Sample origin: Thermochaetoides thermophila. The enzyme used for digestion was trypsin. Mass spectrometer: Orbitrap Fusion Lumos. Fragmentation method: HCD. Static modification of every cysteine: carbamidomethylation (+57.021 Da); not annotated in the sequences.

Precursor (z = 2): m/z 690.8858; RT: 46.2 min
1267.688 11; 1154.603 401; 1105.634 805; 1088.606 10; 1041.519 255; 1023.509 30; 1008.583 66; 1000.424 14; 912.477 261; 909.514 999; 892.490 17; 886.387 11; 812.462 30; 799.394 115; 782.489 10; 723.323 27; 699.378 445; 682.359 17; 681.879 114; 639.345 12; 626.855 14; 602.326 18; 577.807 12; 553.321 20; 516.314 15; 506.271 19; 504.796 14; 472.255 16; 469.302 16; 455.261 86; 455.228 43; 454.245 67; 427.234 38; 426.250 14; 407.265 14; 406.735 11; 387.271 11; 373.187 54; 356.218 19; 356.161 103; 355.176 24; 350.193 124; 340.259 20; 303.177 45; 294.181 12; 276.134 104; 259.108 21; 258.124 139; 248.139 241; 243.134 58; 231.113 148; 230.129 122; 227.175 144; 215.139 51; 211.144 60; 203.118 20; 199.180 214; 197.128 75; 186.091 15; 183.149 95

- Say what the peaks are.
  183.149 int PL-CO; 197.128 int PV; 211.144 int PL; 215.139 int LE-CO; 243.134 int LE; 248.139 a2; 258.124 b2-H2O; 259.108 b2-NH3; 276.134 b2; 294.181 int PVP; 303.177 y2; 350.193 y6²⁺; 355.176 b3-H2O; 356.161 b3-NH3; 373.187 b3; 406.735 y7²⁺; 407.265 int PVPL; 454.245 b4-H2O; 455.228 b4-NH3; 455.261 y8²⁺; 472.255 b4; 504.796 y9²⁺; 553.321 y10²⁺; 602.326 y5; 626.855 y11²⁺; 681.879 prec-H2O²⁺; 699.378 y6; 812.462 y7; 892.490 y8-NH3; 909.514 y8; 1008.583 y9; 1088.606 y10-NH3; 1105.634 y10

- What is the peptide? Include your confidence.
  QFPVPLPGLEQR (0.99)

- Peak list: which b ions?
  b2, b3 and b4.

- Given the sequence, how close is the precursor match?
  Computed m/z 690.8853, giving +0.7 ppm error.

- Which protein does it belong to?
  Membrane-spanning ATPase-like protein (CTHT_0034230, G0S654, Chaetomium thermophilum), residues 279 to 290.

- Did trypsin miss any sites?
  No missed cleavages.